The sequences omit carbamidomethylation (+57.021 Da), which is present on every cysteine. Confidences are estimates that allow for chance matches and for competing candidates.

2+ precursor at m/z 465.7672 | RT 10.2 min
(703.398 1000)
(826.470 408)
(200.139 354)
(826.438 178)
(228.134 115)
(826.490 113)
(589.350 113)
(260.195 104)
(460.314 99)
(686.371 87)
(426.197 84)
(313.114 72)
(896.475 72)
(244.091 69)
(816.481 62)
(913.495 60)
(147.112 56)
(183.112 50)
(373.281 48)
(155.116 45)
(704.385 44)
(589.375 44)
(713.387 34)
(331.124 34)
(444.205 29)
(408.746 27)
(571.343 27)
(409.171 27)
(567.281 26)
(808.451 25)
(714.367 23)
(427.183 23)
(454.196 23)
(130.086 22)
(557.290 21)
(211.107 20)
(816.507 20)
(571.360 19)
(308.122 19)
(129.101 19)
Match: NLNESLLK (confidence 95%)
PTMs: none; Mass error: +1.8 ppm; Cleavages seen: 7 of 7; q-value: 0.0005
Explained peaks:
129.10,y1-H2O
130.09,y1-NH3
147.11,y1
200.14,a2
211.11,b2-NH3
228.13,b2
244.09,int. NE
260.20,y2
313.11,int. NES-H2O
331.12,int. NES
373.28,y3
408.75,y7^2+
444.21,int. LNES
454.20,b4-NH3
460.31,y4
571.34,y5-H2O
589.35,y5
686.37,y6-NH3
703.40,y6
816.48,y7

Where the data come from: The analysed material came from Pseudomonas syringae. Secretome of Pseudomonas syringae pv. actinidiae biovar 3 was compared after 24 h in hrp-inducing minimal medium with or without kiwifruit or tomato leaf extract. The study asks how plant signals and temperature affect type III secretion and protein secretion. Culture supernatants concentrated (3 kDa), acetone precipitated, solubilized in urea/thiourea/CHAPS, trypsin digested; micro-LC C18, TripleTOF 5600+, DDA and DIA (SWATH) label-free. The sample: material: culture supernatant (secretome); medium: hrp-inducing minimal medium (HIM). Digestion: trypsin. MS/MS acquired on TripleTOF 5600.